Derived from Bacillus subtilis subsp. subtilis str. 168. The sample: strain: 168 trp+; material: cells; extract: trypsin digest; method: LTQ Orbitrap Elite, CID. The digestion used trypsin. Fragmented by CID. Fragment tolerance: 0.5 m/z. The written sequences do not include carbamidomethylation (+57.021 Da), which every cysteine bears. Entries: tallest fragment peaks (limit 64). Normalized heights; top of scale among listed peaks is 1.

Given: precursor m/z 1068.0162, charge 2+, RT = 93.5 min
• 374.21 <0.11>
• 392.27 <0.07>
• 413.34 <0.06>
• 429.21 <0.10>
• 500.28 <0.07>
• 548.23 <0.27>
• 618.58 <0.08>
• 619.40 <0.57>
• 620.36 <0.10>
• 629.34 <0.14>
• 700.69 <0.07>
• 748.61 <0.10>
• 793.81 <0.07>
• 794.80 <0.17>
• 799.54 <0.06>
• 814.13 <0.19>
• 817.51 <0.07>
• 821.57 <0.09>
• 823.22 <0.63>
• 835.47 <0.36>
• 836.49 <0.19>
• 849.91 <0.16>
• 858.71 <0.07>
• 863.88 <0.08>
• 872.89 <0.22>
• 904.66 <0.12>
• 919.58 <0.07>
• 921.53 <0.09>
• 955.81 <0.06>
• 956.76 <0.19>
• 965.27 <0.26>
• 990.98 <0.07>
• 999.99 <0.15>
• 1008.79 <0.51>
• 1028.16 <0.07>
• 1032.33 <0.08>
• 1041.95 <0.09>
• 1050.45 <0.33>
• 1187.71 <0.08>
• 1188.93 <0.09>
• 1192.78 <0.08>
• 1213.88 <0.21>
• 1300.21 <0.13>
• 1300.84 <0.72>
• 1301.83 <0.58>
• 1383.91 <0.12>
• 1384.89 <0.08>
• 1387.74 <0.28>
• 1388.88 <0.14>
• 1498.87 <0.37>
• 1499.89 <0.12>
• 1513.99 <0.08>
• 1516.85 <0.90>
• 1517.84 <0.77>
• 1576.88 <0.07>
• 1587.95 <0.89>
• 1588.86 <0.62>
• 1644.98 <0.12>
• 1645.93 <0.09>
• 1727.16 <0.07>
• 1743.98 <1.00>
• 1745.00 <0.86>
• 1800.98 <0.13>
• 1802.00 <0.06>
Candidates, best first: {"SGTLTYEAVHQLSEAGVGQST": "99%"}
Elemental formula: C90H143N25O35
Calculated monoisotopic mass: 2134.0178 Da
Precursor error: +0.0 ppm
Cleavages seen: 12 of 20
Protein's organism: Bacillus subtilis
Neutral mass: 2134.018 Da
Order not fixed by the main ion series: S1-E7, A8-V9, H10-Q11
Annotation:
374.21	y4-H2O
392.27	y4
548.23	y6
619.40	y7
620.36	y7 iso1
748.61	y8
794.80	b15(2+)
817.51	y9-H2O
823.22	b16(2+) or b8
835.47	y9
836.49	y9 iso1
904.66	b9-H2O
965.27	b19(2+)
1008.79	b20(2+)
1187.71	b11
1213.88	y12
1300.84	b12
1301.83	b12 iso1
1383.91	y14
1384.89	y14 iso1
1387.74	b13
1388.88	b13 iso1
1498.87	b14-H2O
1516.85	b14
1517.84	b14 iso1
1587.95	b15
1588.86	b15 iso1
1644.98	b16
1645.93	b16 iso1
1727.16	b17-NH3
1743.98	b17
1745.00	b17 iso1
1800.98	b18
1802.00	b18 iso1